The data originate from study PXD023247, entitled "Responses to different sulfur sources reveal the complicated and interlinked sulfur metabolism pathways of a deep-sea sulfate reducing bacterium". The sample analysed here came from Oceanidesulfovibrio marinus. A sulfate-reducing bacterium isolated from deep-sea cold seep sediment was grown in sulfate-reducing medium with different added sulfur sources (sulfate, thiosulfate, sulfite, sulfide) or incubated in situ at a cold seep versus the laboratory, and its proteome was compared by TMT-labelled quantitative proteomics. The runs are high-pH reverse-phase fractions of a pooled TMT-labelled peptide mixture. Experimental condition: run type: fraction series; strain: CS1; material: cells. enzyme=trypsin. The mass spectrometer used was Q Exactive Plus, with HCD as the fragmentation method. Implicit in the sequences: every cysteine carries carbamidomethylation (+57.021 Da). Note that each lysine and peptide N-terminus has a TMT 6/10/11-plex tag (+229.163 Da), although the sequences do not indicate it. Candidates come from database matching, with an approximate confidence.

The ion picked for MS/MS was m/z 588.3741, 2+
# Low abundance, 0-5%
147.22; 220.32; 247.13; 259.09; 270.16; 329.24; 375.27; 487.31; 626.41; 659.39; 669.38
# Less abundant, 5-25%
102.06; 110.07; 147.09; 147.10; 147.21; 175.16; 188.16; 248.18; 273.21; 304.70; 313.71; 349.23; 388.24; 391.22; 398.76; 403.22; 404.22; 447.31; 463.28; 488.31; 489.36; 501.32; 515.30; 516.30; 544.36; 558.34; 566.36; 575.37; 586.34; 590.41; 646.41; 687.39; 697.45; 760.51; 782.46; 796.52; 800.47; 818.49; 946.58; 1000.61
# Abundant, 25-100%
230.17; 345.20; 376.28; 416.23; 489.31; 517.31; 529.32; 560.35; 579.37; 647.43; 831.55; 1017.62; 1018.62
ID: DALGTIK (prob. 99%)
Modified residues: only the fixed ones
Molecular formula: C47[13C]8H96N10[15N]2O15
Calculated mass: 1174.7327 Da
Explained intensity: 48%
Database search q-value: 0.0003
Species: Oceanidesulfovibrio marinus
Precursor neutral mass: 1174.734 Da
Residues the ladder does not order: none
Peak annotations:
- y1, 376.28
- y2, 489.36
- y3, 590.41
- y4, 647.43
- y5, 760.51
- y6, 831.55
- b1, 345.20
- b2, 416.23
- b3, 529.32
- b4, 586.34
- b5, 687.39
- b6, 800.47
- b5-H2O, 669.38
- b6-H2O, 782.46
- a2, 388.24
- a3, 501.32
- a4, 558.34
- a5, 659.39
- p-H2O^2, 579.37
- intact tag, 230.17